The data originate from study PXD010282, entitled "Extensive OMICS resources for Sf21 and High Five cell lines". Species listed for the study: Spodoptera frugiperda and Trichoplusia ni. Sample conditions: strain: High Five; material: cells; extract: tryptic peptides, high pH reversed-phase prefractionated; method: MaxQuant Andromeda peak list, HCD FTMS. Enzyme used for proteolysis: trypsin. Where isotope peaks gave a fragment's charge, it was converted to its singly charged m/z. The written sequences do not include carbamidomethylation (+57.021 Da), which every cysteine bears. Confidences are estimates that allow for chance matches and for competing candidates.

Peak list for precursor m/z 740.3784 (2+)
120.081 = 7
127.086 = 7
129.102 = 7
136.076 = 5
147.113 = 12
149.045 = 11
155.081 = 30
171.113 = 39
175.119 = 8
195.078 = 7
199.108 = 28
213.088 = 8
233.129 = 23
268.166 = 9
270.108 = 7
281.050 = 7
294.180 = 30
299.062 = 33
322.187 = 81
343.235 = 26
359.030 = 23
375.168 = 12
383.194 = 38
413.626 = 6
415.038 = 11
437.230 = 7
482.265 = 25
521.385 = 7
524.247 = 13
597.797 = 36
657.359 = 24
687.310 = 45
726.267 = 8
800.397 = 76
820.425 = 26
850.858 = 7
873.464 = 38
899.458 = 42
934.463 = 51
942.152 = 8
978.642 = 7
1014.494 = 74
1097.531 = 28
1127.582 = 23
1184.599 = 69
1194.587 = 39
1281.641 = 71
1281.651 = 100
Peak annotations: 120.081 = imm(F), 127.086 = PG-CO internal, 136.076 = imm(Y), 155.081 = PG internal, 171.113 = a2, 175.119 = y1, 199.108 = b2, 268.166 = a3, 322.187 = y2, 383.194 = PGLD internal, 482.265 = PGLDV internal, 524.247 = y4, 687.310 = y5, 800.397 = y6, 899.458 = y7, 1014.494 = y8, 1127.582 = y9, 1184.599 = y10, 1281.651 = y11
Candidate: PTPGLDVIYSDFR [secure]
Mass error: +1.1 ppm; Intensity explained: 56%; Backbone bonds with an ion: 10 of 12; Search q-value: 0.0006; Source protein: DNA polymerase (LOC113500755, A0A7E5W9T5); Neutral mass: 1478.742 Da